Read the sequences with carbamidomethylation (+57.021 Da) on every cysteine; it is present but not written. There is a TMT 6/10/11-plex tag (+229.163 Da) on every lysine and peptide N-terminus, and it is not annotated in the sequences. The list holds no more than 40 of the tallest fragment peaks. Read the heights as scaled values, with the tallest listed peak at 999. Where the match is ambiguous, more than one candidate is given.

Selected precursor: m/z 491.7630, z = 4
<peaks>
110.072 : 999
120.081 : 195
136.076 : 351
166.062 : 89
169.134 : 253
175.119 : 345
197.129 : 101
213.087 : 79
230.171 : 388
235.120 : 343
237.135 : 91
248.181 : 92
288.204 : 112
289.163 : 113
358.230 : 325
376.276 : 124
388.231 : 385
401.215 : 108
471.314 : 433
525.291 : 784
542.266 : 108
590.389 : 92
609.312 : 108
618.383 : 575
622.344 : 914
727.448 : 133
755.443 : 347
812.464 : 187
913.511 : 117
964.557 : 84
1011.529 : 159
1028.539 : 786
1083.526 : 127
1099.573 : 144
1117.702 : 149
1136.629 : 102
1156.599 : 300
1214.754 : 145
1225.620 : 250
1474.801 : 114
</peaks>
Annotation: 175.12: y1, 289.16: y2, 388.23: y3, 525.29: y4, 622.34: y5, 358.23: b1, 471.31: b2, 618.38: b3, 755.44: b4, 812.46: b5, 913.51: b6, 1028.54: b7, 1099.57: b8, 1156.60: b9, 1225.62: b10-H2O, 590.39: a3, 727.45: a4, 169.13: VP-CO internal, 197.13: VP internal, 235.12: PH internal, 237.14: HV internal, 110.07: immonium H, 120.08: immonium F, 230.17: tag ion
Top hit: QLFHGTDAGSVPHVNR
Match confidence: 0.99
PTMs: only the fixed ones
Theoretical neutral mass: 1963.0227 Da
Precursor error: +0.1 ppm
Intensity explained: 81%
Protein match: Protein mono-ADP-ribosyltransferase PARP14 (PARP14, Q460N5)
Protein positions: 1679-1694
Precursor neutral mass: 1963.023 Da
Residues whose order the peaks leave open: S10-V11

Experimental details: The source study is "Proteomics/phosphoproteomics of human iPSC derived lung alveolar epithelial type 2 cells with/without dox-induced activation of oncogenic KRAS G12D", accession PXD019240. Sample: Homo sapiens. Recorded for this sample: strain: iPSC line with NKX2-1 GFP and SFTPC tdTomato reporters; material: iPSC-derived alveolar epithelial type 2 cells; genotype: doxycycline-inducible KRAS G12D in AAVS1; extract: whole proteome; tmt mix: doxycycline vs vehicle. The sample was digested using trypsin. Mass spectrometer: Q Exactive HF-X. These are deconvoluted peaks, so an ion of higher charge, the precursor included, can appear at its 1+ m/z.